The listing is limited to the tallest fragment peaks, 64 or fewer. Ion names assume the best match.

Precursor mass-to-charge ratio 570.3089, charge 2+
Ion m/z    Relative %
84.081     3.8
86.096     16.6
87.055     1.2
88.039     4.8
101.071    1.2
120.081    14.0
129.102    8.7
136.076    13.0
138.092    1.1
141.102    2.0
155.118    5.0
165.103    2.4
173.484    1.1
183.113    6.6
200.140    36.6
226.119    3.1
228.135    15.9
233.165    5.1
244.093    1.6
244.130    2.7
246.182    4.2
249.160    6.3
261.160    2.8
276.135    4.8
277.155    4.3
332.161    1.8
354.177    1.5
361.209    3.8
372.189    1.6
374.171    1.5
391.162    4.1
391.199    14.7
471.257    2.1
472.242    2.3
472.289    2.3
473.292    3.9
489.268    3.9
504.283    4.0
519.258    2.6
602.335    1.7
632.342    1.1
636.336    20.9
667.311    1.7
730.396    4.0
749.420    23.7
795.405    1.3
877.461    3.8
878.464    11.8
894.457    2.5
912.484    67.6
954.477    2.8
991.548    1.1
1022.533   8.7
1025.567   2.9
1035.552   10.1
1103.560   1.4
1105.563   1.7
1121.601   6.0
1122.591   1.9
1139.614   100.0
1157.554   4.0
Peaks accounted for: 246.182 [y2 +KV] | 361.209 [y3 +D] | 489.268 [y4 +Q] | 636.336 [y5 +F] | 749.420 [y6 +I] | 912.484 [y7 +Y] | 1025.567 [y8 +L] | 228.135 [b2 +NL] | 391.199 [b3 +Y] | 504.283 [b4 +I] | 1022.533 [b8] | 471.257 [y4-H2O] | 472.242 [y4-NH3] | 374.171 [b3-NH3] | 87.055 [a1] | 200.140 [a2] | 1139.614 [precursor] | 233.165 [internal IF-CO] | 244.093 [internal QD] | 244.130 [internal DK] | 249.160 [internal LY-CO] | 261.160 [internal IF] | 276.135 [internal FQ] | 277.155 [internal LY] | 372.189 [internal QDK] | 391.162 [internal FQD] | 519.258 [internal FQDK] | 84.081 [imm(K-NH3)] | 86.096 [imm(L/I)] | 88.039 [imm(D)] | 101.071 [imm(Q)] | 120.081 [imm(F)] | 136.076 [imm(Y)]
Call: NLYIFQDKV (confidence 0.99)
Modifications: none
Theoretical neutral mass: 1138.6023 Da
Precursor mass error: +0.9 ppm
Share of listed intensity explained: 81%
Bonds covered: 8 of 8
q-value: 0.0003
Observed mass: 1138.603 Da

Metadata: The sample comes from Homo sapiens. Conditions of this sample: run type: fraction series; strain: SK-N-MC expressing HLA-A*02:01; material: cells; health: Ewing sarcoma; treatment: untreated; extract: HLA class I peptides (bb7.2 immunoprecipitation); fraction: 7. The peptides under study were measured in the absence of a protease digestion step. Which instrument? Orbitrap Fusion.